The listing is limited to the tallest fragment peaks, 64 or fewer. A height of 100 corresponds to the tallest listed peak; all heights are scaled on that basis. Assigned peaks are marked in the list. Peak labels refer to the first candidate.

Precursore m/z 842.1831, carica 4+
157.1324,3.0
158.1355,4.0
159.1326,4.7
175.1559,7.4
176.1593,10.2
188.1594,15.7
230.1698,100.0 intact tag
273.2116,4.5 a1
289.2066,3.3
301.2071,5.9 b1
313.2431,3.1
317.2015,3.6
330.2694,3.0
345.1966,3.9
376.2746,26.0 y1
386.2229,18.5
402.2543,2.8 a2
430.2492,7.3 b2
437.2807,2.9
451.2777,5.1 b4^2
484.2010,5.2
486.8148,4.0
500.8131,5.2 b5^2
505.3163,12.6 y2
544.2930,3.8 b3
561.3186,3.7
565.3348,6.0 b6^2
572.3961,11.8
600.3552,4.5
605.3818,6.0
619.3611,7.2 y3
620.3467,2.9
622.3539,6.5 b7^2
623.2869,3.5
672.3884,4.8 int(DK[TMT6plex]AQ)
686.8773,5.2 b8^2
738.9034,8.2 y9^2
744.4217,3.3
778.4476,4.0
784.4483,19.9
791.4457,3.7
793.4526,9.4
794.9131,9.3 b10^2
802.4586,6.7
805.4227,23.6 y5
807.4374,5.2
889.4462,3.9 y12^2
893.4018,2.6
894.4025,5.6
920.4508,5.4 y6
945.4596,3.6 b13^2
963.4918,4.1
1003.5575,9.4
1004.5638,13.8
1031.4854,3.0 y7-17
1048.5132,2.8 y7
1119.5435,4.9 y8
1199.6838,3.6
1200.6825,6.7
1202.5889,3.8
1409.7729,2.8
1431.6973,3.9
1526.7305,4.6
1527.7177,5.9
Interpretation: [TMT6plex]-AENK[TMT6plex]VENETDEGDK[TMT6plex]AQDGENEK[TMT6plex]
P(correct): 99%
Mods: a TMT 6/10/11-plex tag on the N-terminus, a TMT 6/10/11-plex tag on K4, a TMT 6/10/11-plex tag on K14 and a TMT 6/10/11-plex tag on K22
Chemical formula: C128[13C]16H233N33[15N]4O54
Monoisotopic mass: 3364.7042 Da
Precursor mass error: -0.3 ppm
Matched intensity: 52%
Cleavages seen: 17 of 21
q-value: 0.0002
Source protein: SWI/SNF complex subunit SMARCC1 (SMARCC1, Q92922)
Position in protein: 793-814
Species: Homo sapiens
Observed mass: 3364.703 Da
Order not shown by the fragments: T9-D10, E11-D13, G18-E19

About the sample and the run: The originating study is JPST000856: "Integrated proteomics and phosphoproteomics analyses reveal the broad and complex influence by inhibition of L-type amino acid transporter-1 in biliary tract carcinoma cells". In terms of species, the sample is from Homo sapiens. Conditions of this sample: strain: KKU-213; material: biliary tract cancer cells; extract: whole proteome. Proteins were proteolysed with trypsin. Mass spectrometer used: Q Exactive.